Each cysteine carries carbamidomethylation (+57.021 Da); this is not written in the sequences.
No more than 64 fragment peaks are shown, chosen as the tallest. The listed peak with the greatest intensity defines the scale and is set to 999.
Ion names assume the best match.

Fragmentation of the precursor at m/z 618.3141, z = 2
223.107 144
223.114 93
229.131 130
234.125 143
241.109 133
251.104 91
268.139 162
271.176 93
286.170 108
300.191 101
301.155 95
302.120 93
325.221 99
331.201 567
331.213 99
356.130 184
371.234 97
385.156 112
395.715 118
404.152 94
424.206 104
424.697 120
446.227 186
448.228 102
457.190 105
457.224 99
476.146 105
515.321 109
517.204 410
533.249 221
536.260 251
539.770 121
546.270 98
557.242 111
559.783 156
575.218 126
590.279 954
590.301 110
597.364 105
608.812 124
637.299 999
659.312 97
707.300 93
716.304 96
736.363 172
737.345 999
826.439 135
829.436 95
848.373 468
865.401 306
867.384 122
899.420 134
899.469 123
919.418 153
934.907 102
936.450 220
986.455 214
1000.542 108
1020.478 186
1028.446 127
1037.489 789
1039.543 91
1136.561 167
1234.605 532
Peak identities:
331.201,y_3
446.227,y_4
533.249,y_5
590.279,y_6
737.345,y_7
865.401,y_8
936.450,y_9
1037.489,y_10
1136.561,y_11
300.191,b_3
371.234,b_4
848.373,y_8-NH3
424.206,y_8-H2O^2
424.697,y_8-NH3^2
919.418,y_9-NH3
1020.478,y_10-NH3
559.783,y_11-H2O^2
Top hit: VVTAQFGSDPSK, almost certain, 99%
Modified residues: none
Elemental formula: C54H86N14O19
Calculated monoisotopic mass: 1234.6194 Da
Precursor mass error: -4.6 ppm
Order taken from the database: P10-K12

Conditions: Protein cleavage by trypsin. Acquisition was done on timsTOF Pro.